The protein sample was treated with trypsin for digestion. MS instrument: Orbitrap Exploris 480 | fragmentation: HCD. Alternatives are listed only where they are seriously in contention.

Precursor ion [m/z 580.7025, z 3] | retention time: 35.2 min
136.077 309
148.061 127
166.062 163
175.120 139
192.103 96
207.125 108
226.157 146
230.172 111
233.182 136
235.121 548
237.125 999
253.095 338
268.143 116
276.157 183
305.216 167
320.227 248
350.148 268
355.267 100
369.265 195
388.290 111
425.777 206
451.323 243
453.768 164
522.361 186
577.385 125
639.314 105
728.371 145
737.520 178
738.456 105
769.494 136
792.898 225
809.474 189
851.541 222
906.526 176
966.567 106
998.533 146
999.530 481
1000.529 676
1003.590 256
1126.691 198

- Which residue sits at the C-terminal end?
  The residue is lysine (K).

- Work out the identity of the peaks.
  451.323 -> y1 +K(tmtpro), 809.474 -> y5, 906.526 -> y6 +P, 453.768 -> y6^2, 1003.590 -> y7 +P, 737.520 -> b1 +(tmtpro)-K(tmtpro), 369.265 -> b1^2, 305.216 -> cleaved tag

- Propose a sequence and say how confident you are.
  1. (tmtpro)-K(tmtpro)PPPSSSK(tmtpro) [confident]

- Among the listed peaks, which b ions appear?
  b1.

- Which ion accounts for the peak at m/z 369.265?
  m/z 369.265 represents b1^2, namely the first residue (K), charge 2+.

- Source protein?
  Fas-binding factor 1 (Fbf1, A2A870), residues 156 to 163.